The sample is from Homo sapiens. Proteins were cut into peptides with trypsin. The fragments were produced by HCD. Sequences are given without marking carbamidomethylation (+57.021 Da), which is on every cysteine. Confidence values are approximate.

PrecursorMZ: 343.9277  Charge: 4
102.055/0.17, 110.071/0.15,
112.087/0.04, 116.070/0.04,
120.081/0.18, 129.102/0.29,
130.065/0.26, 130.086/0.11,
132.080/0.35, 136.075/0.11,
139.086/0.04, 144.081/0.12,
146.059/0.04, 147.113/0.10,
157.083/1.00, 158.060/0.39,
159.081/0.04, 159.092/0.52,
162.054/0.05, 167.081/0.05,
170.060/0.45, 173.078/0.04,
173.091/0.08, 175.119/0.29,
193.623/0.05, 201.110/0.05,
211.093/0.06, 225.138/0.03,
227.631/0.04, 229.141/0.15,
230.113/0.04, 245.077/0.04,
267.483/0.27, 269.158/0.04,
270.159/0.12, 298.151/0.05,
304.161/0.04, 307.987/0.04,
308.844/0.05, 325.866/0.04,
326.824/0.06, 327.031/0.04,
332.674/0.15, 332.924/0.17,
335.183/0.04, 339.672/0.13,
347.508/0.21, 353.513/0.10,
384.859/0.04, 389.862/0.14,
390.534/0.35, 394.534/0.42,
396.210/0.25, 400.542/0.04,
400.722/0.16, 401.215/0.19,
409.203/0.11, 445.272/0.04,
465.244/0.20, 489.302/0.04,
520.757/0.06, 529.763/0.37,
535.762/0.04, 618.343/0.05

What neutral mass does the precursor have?
1371.682 Da, the result of (m/z minus 1.00728) times 4.

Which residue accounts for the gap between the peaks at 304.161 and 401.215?
The separation is 97.054, consistent with proline (P) at residue mass 97.053.

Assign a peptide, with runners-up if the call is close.
WKEEDRKPER, 99%

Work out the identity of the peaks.
imm E 102.055, imm R-NH3 112.087, imm W 159.092, y1+ 175.119, y3++ 201.110, y5+++ 229.141, y6+++ 267.483, b2-NH3+ 298.151, y2+ 304.161, prec-NH3++++ 339.672, y8+++ 353.513, y9+++ 396.210, y6++ 400.722, y3+ 401.215, y7++ 465.244, y8-H2O++ 520.757, y8++ 529.763